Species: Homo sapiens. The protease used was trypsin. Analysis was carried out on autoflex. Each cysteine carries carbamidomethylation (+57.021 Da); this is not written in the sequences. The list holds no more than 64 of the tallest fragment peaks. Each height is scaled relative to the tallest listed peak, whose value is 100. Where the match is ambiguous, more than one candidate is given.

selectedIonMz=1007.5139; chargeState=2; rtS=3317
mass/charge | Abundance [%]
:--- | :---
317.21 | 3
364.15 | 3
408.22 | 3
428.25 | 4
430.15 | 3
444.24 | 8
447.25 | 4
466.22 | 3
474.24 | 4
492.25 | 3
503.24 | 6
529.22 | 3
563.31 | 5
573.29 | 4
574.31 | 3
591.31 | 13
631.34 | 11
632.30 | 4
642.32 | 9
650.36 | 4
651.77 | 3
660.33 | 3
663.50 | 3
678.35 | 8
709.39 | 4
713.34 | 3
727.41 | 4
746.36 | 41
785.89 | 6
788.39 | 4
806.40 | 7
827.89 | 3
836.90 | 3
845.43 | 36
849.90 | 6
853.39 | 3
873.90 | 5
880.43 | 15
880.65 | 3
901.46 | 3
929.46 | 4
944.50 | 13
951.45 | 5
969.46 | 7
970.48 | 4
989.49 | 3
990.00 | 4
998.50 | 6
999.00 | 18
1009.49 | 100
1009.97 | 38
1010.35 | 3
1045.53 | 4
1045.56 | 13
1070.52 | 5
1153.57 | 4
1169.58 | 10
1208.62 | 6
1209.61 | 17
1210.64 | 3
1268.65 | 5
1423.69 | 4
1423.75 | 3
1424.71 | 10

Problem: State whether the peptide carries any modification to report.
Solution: No, nothing to report.

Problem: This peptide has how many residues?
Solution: It has 19 residues.

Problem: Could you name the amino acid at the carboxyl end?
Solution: K (lysine).

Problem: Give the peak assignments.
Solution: 317.21 (y3); 631.34 (y6); 746.36 (y7); 845.43 (y8); 944.50 (y9); 1045.56 (y10); 1208.62 (y11); 1423.69 (y13); 785.89 (y14++); 929.46 (y17++); 444.24 (b5); 591.31 (b6); 678.35 (b7); 806.40 (b8); 969.46 (b9); 1070.52 (b10); 1169.58 (b11); 1268.65 (b12); 827.89 (y15-NH3++); 660.33 (b7-H2O); 788.39 (b8-H2O); 951.45 (b9-H2O); 998.50 (precursor-H2O++); 999.00 (precursor-NH3++); 492.25 (internal-QYTV)

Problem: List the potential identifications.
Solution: VGVSTFSQYTVVDENAVAK
Conf.: 0.99